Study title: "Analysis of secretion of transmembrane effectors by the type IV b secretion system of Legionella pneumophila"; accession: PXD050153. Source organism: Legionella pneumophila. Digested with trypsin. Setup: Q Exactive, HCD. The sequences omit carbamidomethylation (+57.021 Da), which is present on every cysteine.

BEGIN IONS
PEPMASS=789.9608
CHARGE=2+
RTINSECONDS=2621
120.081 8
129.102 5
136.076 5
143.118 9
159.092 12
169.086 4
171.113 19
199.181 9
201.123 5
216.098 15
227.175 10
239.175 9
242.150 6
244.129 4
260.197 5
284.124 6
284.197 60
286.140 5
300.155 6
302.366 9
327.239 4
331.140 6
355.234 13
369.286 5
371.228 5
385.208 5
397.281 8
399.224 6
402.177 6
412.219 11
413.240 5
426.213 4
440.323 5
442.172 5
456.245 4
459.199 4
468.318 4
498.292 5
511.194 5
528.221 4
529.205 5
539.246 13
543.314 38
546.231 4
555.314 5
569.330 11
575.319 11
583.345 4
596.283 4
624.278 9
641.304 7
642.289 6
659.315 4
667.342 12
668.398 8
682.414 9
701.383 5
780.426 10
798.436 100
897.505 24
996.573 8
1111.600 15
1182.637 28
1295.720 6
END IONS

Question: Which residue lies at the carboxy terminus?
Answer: Leucine or isoleucine, i.e. L/I.

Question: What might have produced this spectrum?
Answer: {"GILIADVVPGTPADKL": "near certain"}

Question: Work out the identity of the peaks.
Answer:
260.197  y2+
543.314  y5+
701.383  y7+
798.436  y8+
897.505  y9+
996.573  y10+
1111.600  y11+
1182.637  y12+
1295.720  y13+
171.113  b2+
284.197  b3+
397.281  b4+
468.318  b5+
583.345  b6+
682.414  b7+
780.426  y8-H2O+
143.118  a2+
369.286  a4+
440.323  a5+
199.181  internal IL-CO
227.175  internal IL
244.129  internal DK
284.124  internal PAD
286.140  internal ADV
300.155  internal IAD
385.208  internal ADVV
399.224  internal IADV
412.219  internal PADK
413.240  internal LIAD
539.246  internal PGTPAD

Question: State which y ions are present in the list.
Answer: y2, y5, y7, y8, y9, y10, y11, y12 and y13.

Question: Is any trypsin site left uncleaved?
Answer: 1, located after K15.